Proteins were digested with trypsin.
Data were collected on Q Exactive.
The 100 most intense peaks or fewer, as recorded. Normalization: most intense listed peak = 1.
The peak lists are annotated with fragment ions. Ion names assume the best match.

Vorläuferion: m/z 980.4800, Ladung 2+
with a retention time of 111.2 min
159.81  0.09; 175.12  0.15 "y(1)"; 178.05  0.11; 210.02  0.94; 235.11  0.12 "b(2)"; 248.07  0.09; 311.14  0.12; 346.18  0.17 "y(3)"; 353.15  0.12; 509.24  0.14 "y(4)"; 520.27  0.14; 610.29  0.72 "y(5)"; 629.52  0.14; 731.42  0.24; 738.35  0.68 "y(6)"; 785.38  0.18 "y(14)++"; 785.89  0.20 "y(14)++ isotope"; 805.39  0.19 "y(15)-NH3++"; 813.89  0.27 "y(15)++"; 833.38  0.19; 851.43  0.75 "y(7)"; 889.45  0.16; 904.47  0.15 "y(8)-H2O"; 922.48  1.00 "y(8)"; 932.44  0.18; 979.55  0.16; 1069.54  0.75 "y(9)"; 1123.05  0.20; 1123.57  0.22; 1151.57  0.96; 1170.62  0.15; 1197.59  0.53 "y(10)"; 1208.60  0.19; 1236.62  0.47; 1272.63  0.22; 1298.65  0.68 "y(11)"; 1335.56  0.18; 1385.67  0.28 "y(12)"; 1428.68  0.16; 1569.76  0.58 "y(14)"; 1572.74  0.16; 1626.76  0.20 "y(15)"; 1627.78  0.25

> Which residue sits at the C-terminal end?
Arginine, R.

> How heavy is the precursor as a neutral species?
First m/z − 1.00728, then × 2: 1958.945 Da.

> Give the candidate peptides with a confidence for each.
1) FSVGPSSTQFALQTYNGR 0.99

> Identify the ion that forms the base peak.
Assignment for m/z 922.48: y(8), i.e. the last 8 residues (ALQTYNGR), charge 1+.

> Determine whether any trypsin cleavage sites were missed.
The peptide contains none.

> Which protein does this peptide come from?
VWFA domain-containing protein (CELE_R193.2, Q9N5F6), residues 1526 to 1543.

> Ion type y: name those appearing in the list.
y1, y3, y4, y5, y6, y7, y8, y9, y10, y11, y12, y14 and y15.